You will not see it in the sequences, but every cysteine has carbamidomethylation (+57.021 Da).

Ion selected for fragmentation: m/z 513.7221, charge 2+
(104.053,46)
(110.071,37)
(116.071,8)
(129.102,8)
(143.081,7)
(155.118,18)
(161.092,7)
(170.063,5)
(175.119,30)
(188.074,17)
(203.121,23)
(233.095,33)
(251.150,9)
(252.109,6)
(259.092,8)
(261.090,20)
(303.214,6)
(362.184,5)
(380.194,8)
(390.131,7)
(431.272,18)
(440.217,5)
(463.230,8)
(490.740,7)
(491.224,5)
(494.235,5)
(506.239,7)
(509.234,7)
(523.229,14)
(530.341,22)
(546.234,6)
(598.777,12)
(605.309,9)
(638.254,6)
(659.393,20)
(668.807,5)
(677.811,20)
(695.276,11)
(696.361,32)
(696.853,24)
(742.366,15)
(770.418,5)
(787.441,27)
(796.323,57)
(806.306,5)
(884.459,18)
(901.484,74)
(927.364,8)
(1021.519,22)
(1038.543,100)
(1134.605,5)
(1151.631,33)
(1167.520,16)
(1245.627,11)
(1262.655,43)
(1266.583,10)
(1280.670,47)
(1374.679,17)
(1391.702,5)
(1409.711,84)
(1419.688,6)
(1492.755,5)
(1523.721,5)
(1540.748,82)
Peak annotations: immonium M = 104.053, y(1) = 175.119, a(2) = 203.121, y(4) = 523.229, y(5) = 638.254, y(6) = 695.276, y(7) = 796.323, y(8) = 927.364
Rank 1: VMTGDSCTR (confidence 99%)
Modified residues: only the fixed ones; Chemical formula: C38H67N13O16S2; Precursor mass error: +2.6 ppm; Cleavages seen: 6 of 8; Residues whose order the peaks leave open: S6-T8

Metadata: Protease for the digest: trypsin. MS/MS acquired on Orbitrap Fusion Lumos.